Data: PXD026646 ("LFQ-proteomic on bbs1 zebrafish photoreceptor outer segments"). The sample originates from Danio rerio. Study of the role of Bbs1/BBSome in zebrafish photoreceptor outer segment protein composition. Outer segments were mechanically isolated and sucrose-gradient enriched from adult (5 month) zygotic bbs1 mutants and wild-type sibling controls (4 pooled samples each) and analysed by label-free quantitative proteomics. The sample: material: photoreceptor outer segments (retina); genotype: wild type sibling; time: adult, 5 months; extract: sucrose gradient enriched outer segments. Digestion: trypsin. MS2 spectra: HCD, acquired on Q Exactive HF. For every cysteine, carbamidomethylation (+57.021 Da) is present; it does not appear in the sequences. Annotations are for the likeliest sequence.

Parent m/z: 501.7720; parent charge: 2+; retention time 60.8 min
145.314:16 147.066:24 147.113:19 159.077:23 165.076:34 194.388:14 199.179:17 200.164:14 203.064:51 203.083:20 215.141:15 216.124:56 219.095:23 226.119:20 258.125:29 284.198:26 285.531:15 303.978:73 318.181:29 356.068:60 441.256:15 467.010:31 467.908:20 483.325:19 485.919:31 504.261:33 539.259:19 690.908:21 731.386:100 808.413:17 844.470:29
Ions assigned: y1 at 147.113; y3 at 318.181; y4 at 504.261; y7 at 731.386; y8 at 844.470; b2 at 159.077
Proposed peptide: TGLGGIWGNK [99%]
Mods: none
Mass error: +0.0 ppm
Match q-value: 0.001
Protein's organism: Danio rerio
Precursor neutral mass: 1001.529 Da